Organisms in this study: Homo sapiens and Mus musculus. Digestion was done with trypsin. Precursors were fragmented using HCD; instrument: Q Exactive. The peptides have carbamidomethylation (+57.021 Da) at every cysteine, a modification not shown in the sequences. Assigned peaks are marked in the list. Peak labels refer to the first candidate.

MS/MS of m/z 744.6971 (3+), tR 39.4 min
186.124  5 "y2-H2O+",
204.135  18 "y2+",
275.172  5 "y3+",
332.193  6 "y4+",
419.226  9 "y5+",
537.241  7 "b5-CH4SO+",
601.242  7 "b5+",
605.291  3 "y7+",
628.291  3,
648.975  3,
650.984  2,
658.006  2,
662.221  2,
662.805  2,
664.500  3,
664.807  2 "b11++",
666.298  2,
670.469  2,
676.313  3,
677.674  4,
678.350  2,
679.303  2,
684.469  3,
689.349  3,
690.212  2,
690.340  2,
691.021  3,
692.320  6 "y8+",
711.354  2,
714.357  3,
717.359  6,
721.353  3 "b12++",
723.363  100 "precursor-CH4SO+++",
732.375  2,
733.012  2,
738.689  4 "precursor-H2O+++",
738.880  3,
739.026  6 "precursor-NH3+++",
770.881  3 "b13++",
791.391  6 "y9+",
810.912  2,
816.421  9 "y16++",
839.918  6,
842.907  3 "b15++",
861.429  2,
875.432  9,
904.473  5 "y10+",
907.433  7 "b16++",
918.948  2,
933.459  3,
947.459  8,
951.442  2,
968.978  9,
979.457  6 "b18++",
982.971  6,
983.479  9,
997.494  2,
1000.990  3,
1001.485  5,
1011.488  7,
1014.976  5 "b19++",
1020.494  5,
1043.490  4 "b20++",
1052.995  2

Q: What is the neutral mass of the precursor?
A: With 1.00728 as the proton mass, (m/z − 1.00728) × 3 = 2231.069 Da.

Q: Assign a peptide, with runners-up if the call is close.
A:
1. [-17.0265]-QM[+15.9949]ARDERNQSIIVSGESGAGK | very strong

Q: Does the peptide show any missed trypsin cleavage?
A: 2, on the C-terminal side of R4 and R7.

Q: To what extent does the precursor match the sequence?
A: The calculated m/z is 744.6940, so the error is +4.2 ppm.

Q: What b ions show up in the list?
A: b5, b11, b12, b13, b15, b16, b18, b19 and b20.

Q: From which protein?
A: Unconventional myosin-Va (MYO5A, Q9Y4I1, Homo sapiens), residues 149 to 169 (shared; other genes: 1).